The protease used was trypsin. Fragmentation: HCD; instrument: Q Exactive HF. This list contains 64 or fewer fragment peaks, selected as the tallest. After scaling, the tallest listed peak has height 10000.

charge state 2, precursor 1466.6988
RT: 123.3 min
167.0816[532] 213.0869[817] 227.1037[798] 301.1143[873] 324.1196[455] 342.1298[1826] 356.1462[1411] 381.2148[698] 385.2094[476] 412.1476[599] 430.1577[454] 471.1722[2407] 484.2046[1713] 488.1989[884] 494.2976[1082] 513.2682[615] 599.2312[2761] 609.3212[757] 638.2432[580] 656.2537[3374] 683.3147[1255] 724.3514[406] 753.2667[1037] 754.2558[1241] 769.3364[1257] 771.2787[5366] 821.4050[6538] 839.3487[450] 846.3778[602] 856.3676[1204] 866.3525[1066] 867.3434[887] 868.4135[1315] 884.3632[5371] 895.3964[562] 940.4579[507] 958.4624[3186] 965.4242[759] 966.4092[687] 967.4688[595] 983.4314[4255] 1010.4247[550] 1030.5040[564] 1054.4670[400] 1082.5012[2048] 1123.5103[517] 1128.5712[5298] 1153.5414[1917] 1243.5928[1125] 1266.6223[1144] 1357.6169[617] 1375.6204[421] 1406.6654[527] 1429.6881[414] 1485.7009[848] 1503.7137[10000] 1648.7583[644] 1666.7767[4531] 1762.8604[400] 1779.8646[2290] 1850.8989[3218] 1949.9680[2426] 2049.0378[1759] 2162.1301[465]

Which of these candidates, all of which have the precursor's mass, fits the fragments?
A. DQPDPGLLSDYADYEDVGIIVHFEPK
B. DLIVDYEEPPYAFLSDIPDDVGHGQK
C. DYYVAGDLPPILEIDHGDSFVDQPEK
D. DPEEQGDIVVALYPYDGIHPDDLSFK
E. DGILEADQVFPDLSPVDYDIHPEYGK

Option D. Compare the matched b and y ions: 0 for A, 0 for B, 0 for C, 28 for D and 1 for E.

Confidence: near certain, 99%
What each peak is: 213.09: b2 | 227.10: internal PE | 301.11: internal QGD | 324.12: b3-H2O | 342.13: b3 | 356.15: internal PEE | 381.21: y3 | 385.21: internal GDIV | 430.16: internal EQGD | 471.17: b4 | 484.20: internal PEEQ | 494.30: y4 | 599.23: b5 | 609.32: y5 | 638.24: b6-H2O | 656.25: b6 | 683.31: internal PYDGIH | 724.35: y6 | 753.27: b7-H2O | 754.26: b7-NH3 | 771.28: b7 | 821.41: y7 | 856.37: a8 | 866.35: b8-H2O | 867.34: b8-NH3 | 884.36: b8 | 940.46: y8-H2O | 958.46: y8 | 965.42: b9-H2O | 966.41: b9-NH3 | 983.43: b9 | 1082.50: b10 | 1128.57: y10 | 1153.54: b11 | 1243.59: y11 | 1266.62: b12 | 1406.67: y12 | 1429.69: b13 | 1485.70: y13-H2O | 1503.71: y13 | 1648.76: y14-H2O | 1666.78: y14 | 1779.86: y15 | 1850.90: y16 | 1949.97: y17 | 2049.04: y18 | 2162.13: y19